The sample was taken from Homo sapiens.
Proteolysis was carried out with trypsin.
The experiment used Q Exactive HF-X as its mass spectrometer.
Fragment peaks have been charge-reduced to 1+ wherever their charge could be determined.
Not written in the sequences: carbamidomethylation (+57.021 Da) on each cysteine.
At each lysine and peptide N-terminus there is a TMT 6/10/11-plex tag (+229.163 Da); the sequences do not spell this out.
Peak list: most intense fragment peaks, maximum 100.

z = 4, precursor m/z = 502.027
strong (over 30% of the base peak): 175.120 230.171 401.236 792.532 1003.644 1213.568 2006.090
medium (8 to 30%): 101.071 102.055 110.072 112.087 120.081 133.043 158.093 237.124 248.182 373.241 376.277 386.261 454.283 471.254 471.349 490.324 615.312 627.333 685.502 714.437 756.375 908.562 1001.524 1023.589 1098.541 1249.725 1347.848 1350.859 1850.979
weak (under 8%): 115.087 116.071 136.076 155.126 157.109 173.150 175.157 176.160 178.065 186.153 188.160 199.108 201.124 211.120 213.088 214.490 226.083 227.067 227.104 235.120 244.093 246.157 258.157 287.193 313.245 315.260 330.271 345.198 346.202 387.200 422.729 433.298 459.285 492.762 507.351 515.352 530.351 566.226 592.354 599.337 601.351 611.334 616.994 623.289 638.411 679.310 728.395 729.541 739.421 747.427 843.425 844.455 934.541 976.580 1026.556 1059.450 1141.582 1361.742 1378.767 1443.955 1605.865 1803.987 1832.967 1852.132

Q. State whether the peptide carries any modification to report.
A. Yes, as follows: deamidation on N8.

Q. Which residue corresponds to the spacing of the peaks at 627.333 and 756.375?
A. Difference 129.042, in line with glutamate (E) (residue mass 129.043).

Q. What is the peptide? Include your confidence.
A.
- GNPEEARN(+0.98)DFLKR, 98%

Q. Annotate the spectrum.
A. 230.171 cleaved tag, 792.532 y(4), 175.120 y(1), 401.236 b(2), 1213.568 b(9), 120.081 F immonium, 1098.541 b(8), 1249.725 y(8), 627.333 b(4), 454.283 y(5)^2+, 102.055 E immonium, 756.375 b(5), 373.241 a(2), 158.093 y(1)-NH3, 112.087 R-NH3 immonium, 515.352 y(2)-NH3, 287.193 b(1), 599.337 a(4), 1378.767 y(9), 1361.742 y(9)-NH3, 157.109 y(1)-H2O

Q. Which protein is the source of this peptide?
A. Dehydrogenase/reductase SDR family member 6 (BDH2, Q9BUT1), residues 193 to 205.

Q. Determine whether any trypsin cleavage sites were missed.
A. Cleavage was missed after R7 and K12, for a total of 2.